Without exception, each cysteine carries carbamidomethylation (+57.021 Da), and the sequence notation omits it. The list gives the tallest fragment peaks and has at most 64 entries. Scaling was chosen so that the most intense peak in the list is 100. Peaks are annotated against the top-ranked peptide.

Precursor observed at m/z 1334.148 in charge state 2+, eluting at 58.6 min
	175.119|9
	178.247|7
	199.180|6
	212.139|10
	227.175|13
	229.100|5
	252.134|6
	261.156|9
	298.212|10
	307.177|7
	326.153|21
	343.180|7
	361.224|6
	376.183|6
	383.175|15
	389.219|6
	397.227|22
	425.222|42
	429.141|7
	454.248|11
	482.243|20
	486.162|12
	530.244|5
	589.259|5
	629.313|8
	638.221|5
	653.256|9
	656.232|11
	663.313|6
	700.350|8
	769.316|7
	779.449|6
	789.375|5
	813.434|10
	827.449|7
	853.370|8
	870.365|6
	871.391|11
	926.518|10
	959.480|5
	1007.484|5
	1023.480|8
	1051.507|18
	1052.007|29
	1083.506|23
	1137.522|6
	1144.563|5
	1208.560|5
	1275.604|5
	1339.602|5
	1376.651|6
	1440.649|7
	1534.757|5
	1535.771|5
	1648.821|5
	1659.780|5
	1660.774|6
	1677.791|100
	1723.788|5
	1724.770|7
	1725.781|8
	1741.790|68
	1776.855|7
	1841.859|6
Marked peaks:
| m/z | ion |
|---|---|
| 175.119 | y1 |
| 653.256 | y5 |
| 853.370 | y7 |
| 1023.480 | y9 |
| 1137.522 | y10 |
| 1208.560 | y11 |
| 1339.602 | y12 |
| 1440.649 | y13 |
| 1741.790 | y16 |
| 871.391 | y16++ |
| 1083.506 | y20++ |
| 227.175 | b2 |
| 298.212 | b3 |
| 827.449 | b8 |
| 926.518 | b9 |
| 589.259 | y5-CH4SO |
| 789.375 | y7-CH4SO |
| 959.480 | y9-CH4SO |
| 1144.563 | y11-CH4SO |
| 1275.604 | y12-CH4SO |
| 1376.651 | y13-CH4SO |
| 1677.791 | y16-CH4SO |
| 1723.788 | y16-H2O |
| 1724.770 | y16-NH3 |
| 1776.855 | y17-CH4SO |
| 1051.507 | y20-CH4SO++ |
| 199.180 | a2 |
| 252.134 | internal GPP |
| 326.153 | internal PPM |
| 383.175 | internal GPPM |
| 389.219 | internal LAFG |
| 425.222 | internal PPMV |
| 482.243 | internal PMVPG |
| 629.313 | internal PMVPGF |
| 1052.007 | y20-CH4SO++ iso1 |
| 1725.781 | y16-NH3 iso1 |
Possible peptides:
1. ILAFGPPMVPGFTMANGLSISM[Oxidation]EDR: 99%
Formula: C118H187N29O35S3
Bond coverage: 13 of 24
Stretches of unproven order: F4-G5, P6-M8, P10-F12, G17-L18, S19-I20, S21-D24

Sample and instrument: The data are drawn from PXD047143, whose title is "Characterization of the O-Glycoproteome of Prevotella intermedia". Source species: Prevotella intermedia ATCC 25611 = DSM 20706. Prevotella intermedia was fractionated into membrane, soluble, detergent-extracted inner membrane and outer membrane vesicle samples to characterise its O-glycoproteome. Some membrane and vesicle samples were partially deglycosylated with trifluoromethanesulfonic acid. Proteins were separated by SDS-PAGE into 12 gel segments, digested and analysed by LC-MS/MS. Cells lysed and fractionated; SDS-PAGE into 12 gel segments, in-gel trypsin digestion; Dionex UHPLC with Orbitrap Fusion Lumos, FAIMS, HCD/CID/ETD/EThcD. Conditions of this sample: strain: ATCC 25611. Digestion: trypsin. The spectra were recorded on Orbitrap Fusion Lumos.